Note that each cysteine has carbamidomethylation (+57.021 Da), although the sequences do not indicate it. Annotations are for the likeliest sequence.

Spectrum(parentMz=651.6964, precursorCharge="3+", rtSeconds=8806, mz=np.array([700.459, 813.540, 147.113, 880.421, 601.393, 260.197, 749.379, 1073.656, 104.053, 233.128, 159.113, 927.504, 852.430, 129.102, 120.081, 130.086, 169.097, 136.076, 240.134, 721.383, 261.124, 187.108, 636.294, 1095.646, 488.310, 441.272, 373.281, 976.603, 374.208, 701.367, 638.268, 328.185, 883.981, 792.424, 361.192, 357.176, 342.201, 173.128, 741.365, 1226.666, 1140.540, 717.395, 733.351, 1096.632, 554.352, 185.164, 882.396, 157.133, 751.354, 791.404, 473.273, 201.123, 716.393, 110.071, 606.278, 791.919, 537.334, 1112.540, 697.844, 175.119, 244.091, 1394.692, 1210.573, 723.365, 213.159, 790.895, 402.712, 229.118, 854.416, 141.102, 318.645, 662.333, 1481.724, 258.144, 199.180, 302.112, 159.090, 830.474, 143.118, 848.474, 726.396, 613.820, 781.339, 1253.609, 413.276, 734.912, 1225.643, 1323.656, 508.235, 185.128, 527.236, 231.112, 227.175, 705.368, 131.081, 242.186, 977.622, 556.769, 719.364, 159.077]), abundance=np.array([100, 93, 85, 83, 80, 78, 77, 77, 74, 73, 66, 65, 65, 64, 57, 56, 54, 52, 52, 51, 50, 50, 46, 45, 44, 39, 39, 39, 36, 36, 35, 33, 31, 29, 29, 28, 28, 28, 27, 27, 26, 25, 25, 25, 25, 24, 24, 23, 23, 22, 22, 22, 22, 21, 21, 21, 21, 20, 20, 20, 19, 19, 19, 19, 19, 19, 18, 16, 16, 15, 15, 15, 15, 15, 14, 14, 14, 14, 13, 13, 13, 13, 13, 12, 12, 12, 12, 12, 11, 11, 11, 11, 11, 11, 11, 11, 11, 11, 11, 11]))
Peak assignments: y(6) (700.459), y(7) (813.540), y(1) (147.113), b(8) (880.421), y(5) (601.393), y(2) (260.197), b(7) (749.379), y(9) (1073.656), immonium M (104.053), int(PY-CO) (233.128), a(2) (159.113), y(16)(2+) (927.504), a(8) (852.430), y(1)-H2O (129.102), y(1)-NH3 (130.086), b(2)-H2O (169.097), immonium Y (136.076), b(3)-H2O (240.134), a(7) (721.383), int(PY) (261.124), b(2) (187.108), b(6) (636.294), y(4) (488.310), int(LVLD) (441.272), y(3) (373.281), y(8) (976.603), int(PYL) (374.208), int(VLD) (328.185), y(15)(2+) (883.981), y(13)(2+) isotope (792.424), int(LDI) (342.201), b(10) (1140.540), int(LV-CO) (185.164), int(AI-CO) (157.133), int(PYLV) (473.273), int(LD-CO) (201.123), y(13)(2+) (791.919), y(9)(2+) (537.334), a(10) (1112.540), int(LV) (213.159), int(LD) (229.118), b(3) (258.144), int(IL-CO) (199.180), y(14)(2+) (848.474), b(11) (1253.609), b(5) (508.235), int(AI) (185.128), int(IL) (227.175), int(SA-CO) (131.081), y(2)-H2O (242.186), int(SA) (159.077)
Peptide candidates:
- VSAIDQLMPYLVLDILK and a sodium ion in place of a proton (+21.982 Da), position not fixed by the fragments: 90%
Species: Mus musculus

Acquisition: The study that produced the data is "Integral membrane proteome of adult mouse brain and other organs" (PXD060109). Sample: Mus musculus. The peptides come from proteins digested with trypsin.